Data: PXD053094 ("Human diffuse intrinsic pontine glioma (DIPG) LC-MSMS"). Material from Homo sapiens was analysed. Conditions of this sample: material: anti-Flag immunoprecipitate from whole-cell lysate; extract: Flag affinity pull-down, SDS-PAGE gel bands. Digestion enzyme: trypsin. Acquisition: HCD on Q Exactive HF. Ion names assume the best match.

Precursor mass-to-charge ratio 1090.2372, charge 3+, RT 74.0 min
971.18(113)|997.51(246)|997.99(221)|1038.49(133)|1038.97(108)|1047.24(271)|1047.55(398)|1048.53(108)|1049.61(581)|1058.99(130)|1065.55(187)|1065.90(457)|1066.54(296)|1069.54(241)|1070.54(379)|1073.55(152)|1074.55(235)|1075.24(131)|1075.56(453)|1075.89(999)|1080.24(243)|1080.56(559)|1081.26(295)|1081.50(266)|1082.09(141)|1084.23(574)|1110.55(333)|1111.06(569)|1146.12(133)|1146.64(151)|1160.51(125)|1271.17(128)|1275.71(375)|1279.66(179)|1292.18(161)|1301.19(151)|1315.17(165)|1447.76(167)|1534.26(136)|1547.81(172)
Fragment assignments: none made
Candidate: no reliable match
Measured neutral mass: 3267.690 Da